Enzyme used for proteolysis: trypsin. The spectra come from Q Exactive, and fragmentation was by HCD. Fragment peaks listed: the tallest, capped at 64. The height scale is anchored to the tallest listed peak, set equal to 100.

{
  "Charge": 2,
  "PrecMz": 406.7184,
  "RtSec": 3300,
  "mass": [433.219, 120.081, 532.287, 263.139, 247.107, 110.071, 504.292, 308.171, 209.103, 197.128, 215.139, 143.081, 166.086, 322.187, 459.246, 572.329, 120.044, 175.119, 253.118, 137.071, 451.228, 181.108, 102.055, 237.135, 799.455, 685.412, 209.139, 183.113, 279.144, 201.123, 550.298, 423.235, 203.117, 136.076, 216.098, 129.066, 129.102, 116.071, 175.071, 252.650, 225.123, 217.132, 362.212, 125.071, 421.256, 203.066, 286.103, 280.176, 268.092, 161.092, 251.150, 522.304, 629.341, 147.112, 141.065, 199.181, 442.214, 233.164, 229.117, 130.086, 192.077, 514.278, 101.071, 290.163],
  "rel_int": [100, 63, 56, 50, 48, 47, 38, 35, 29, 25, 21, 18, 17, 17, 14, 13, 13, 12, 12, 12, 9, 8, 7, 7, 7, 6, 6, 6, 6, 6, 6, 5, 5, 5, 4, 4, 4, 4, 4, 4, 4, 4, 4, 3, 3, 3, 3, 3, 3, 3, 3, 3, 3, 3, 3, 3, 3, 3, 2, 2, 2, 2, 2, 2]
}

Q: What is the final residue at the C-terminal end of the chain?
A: Phenylalanine (F).

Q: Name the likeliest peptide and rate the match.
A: ELAHVPF
Estimated confidence: 85%

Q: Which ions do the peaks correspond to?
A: 102.055 a1 | 110.071 imm H | 120.081 imm F | 166.086 y1 | 181.108 internal AH-CO | 197.128 internal VP | 209.103 internal AH | 209.139 internal HV-CO | 215.139 a2 | 225.123 b2-H2O | 237.135 internal HV | 263.139 y2 | 308.171 internal AHV | 322.187 internal LAH | 421.256 internal LAHV | 423.235 a4 | 433.219 b4-H2O | 451.228 b4 | 522.304 a5 | 532.287 b5-H2O | 550.298 b5 | 629.341 b6-H2O

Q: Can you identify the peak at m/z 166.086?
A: Peak at m/z 166.086, assigned y1: the last residue (F), charge 1+.

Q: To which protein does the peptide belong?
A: Fragile X messenger ribonucleoprotein 1 homolog (Fmr1, Q9NFU0), residues 337 to 343.

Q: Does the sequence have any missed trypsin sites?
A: Zero.